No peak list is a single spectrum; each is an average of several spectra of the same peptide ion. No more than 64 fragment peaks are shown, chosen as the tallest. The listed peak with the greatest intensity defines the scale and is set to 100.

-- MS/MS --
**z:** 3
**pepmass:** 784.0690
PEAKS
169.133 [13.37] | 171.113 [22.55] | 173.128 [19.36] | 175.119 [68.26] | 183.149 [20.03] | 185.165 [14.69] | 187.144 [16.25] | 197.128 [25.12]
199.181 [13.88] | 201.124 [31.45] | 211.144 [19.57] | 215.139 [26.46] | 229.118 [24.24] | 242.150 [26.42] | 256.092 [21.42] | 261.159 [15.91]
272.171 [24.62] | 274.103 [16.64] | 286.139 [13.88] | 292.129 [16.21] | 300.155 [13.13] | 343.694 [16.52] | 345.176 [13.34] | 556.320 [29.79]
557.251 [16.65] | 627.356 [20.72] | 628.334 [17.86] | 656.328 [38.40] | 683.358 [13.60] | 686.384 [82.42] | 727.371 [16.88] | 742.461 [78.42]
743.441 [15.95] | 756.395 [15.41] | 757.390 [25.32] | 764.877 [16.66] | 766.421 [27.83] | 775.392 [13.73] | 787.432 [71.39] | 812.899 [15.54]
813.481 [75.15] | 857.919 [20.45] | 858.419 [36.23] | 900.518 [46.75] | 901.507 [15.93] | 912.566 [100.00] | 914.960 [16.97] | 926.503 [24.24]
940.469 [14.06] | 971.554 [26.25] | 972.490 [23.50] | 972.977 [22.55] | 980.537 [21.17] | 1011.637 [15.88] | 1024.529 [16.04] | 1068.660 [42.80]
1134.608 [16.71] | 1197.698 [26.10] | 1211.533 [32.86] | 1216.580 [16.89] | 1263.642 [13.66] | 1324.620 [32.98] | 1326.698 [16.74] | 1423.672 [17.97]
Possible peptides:
- DTGVSPVFAGGVEYAITPEIATR [probable]
Mods: none | Elemental formula: C105H164N26O35 | Backbone bonds with an ion: 10 of 22 | Protein's organism: Escherichia coli
Labelled peaks: y1 at 175.119; b3-H2O at 256.092; b3 at 274.103; int GVE at 286.139; y6 2+ at 343.694; int TGVS at 345.176; b6 at 557.251; a7 at 628.334; b7 at 656.328; y6 at 686.384; y7 at 787.432; y8 at 900.518; y8 13C at 901.507; y9 at 971.554; y10 at 1134.608; b13 at 1216.580; y11 at 1263.642

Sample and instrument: This sample is of Escherichia coli origin. How were the ions fragmented? By HCD.